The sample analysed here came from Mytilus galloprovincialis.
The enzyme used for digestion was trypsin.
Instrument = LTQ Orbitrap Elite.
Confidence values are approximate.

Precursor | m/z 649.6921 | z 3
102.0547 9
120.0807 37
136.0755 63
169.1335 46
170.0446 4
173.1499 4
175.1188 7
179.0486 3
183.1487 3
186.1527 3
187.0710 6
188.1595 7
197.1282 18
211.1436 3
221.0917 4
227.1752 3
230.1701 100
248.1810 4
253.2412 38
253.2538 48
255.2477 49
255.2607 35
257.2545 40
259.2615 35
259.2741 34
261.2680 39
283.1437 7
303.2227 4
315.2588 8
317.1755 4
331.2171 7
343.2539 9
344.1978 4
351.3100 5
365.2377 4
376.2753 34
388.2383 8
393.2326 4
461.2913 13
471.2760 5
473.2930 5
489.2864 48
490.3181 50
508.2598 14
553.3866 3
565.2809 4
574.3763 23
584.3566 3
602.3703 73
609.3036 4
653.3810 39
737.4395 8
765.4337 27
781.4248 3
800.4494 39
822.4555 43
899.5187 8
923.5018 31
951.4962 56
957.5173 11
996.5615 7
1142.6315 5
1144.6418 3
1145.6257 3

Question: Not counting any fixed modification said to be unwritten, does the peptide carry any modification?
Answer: Modified: yes (a TMT 6/10/11-plex tag on the N-terminus and a TMT 6/10/11-plex tag on K13).

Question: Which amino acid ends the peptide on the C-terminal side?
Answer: Lysine (K)

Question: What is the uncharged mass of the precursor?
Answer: Applying (m/z − 1.00728) × 3 yields 1946.054 Da.

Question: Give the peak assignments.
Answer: 376.2753 (y1); 490.3181 (y2); 653.3810 (y3); 800.4494 (y4); 899.5187 (y5); 996.5615 (y6); 331.2171 (b1); 388.2383 (b2); 489.2864 (b3); 602.3703 (b4); 765.4337 (b5); 822.4555 (b6); 951.4962 (b7); 473.2930 (y2-NH3); 471.2760 (b3-H2O); 584.3566 (b4-H2O); 303.2227 (a1); 461.2913 (a3); 574.3763 (a4); 737.4395 (a5); 923.5018 (a7); 169.1335 (int(PV-CO)); 187.0710 (int(GE)); 197.1282 (int(PV)); 221.0917 (int(YG)); 344.1978 (int(PVF)); 102.0547 (imm(E)); 120.0807 (imm(F)); 136.0755 (imm(Y)); 230.1701 (cleaved tag)

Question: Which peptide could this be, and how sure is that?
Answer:
  (+229.16)-TGTLYGEPVFYNK(+229.16) (99%)

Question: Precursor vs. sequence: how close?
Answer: Theoretical m/z = 649.6924, thus error = -0.5 ppm.

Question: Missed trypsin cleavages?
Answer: Missed sites: 0.

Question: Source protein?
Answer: NADH dehydrogenase [ubiquinone] 1 alpha subcomplex subunit 13 (MGAL_10B012297, A0A8B6CUD5), residues 105 to 117; number of other genes with the same peptide: 1.